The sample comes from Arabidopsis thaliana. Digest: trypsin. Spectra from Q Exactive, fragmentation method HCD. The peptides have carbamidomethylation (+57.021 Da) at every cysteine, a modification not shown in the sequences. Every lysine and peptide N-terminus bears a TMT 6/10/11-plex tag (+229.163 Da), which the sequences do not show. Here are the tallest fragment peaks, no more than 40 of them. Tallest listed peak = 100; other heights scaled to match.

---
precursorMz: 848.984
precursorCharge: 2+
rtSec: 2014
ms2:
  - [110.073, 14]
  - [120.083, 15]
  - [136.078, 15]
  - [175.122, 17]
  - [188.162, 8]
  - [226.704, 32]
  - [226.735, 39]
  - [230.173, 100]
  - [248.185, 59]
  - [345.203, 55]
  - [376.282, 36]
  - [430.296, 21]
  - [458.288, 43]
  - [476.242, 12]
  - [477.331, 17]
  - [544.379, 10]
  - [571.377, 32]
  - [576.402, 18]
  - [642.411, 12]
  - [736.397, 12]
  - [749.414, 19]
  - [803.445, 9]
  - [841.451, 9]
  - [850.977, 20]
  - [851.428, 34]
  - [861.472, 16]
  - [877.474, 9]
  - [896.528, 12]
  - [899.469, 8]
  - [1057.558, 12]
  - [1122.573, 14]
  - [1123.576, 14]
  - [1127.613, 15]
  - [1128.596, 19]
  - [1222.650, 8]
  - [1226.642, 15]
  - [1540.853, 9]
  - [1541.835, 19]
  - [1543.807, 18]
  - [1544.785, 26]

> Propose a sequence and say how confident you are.
DIIACGFDVTK, secure, 99%

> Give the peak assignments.
- cleaved tag, 230.173
- b1+, 345.203
- b2+, 458.288
- y1+, 376.282
- b3+, 571.377
- a2+, 430.296
- y3+, 576.402
- y2+, 477.331
- F immonium, 120.083
- b4+, 642.411
- b6-H2O+, 841.451
- y9-NH3+, 1222.650

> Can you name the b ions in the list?
b1, b2, b3 and b4.